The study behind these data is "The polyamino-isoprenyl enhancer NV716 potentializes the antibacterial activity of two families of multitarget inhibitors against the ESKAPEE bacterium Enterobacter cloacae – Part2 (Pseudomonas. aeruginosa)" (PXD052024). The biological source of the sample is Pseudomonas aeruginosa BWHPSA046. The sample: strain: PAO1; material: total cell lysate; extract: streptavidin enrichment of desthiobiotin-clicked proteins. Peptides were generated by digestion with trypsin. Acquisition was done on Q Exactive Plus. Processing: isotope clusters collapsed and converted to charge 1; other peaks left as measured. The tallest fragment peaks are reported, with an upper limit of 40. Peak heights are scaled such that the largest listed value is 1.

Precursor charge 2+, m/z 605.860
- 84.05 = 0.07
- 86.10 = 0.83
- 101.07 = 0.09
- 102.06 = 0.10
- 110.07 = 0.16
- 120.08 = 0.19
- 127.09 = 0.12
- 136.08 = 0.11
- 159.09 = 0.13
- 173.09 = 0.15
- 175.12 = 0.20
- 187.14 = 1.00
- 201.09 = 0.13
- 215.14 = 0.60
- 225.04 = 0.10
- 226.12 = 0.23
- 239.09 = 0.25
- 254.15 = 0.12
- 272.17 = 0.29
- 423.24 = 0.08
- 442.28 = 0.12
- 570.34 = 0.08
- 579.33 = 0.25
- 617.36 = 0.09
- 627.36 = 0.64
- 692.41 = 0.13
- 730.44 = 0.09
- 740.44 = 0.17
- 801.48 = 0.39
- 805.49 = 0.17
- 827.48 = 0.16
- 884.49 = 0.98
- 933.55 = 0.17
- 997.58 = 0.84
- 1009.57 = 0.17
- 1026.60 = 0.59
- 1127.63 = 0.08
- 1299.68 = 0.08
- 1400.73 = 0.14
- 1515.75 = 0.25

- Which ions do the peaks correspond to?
  y1+ = 175.12, y5+ = 617.36, y6+ = 730.44, y7+ = 801.48, y9+ = 1026.60, y9-NH3+ = 1009.57, immonium E-H2O = 84.05, immonium L/I = 86.10, immonium Q = 101.07, immonium E = 102.06

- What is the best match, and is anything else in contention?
  LAPQALLETVR
Assignment confidence: near certain

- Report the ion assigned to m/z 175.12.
  m/z 175.12 is y1+: the last residue (R), charge 1+.

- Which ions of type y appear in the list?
  y1, y5, y6, y7 and y9.

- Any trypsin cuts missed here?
  No.

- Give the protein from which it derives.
  Carboxyltransferase domain-containing protein (kipI_2, A0A0F6RPD4), residues 65 to 75; the same sequence is also encoded elsewhere (other genes: 8).